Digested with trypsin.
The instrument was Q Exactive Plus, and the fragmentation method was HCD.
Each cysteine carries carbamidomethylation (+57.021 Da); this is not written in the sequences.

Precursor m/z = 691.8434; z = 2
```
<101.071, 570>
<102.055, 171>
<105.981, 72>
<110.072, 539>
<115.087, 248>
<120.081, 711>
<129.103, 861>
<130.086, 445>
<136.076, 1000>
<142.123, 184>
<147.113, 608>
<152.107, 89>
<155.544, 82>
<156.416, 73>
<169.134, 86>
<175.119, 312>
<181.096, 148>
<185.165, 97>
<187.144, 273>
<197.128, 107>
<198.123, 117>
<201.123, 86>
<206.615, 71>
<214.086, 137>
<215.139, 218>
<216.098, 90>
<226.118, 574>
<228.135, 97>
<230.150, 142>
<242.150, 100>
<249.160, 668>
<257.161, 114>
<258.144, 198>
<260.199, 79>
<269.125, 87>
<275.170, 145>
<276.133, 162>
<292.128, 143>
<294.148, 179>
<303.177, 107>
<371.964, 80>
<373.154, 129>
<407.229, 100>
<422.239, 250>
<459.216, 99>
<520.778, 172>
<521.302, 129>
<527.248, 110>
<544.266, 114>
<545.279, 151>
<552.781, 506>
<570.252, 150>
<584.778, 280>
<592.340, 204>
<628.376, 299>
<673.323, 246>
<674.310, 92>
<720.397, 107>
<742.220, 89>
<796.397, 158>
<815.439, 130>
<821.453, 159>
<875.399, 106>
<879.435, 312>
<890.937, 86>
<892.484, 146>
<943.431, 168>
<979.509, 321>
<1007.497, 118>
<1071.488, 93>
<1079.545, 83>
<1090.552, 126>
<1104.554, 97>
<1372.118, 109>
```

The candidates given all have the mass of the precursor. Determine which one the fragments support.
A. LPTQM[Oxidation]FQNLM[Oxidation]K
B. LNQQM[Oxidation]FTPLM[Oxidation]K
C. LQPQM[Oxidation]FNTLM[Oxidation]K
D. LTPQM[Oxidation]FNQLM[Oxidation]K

(D)
Matched b and y ions: 6 for A, 4 for B, 5 for C and 8 for D.

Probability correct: 99%
Peak assignments:
101.071,Q immonium
120.081,F immonium
129.103,y1-H2O+
130.086,y1-NH3+
147.113,y1+
187.144,a2+
197.128,b2-H2O+
215.139,b2+
230.150,y2-CH4SO+
294.148,y2+
373.154,PQM[Oxidation] internal
407.229,y3+
422.239,b4-H2O+
552.781,y9-CH4SO++
570.252,b5-NH3+
584.778,y9++
796.397,y6+
879.435,y7-CH4SO+
943.431,y7+
1007.497,y8-CH4SO+
1071.488,y8+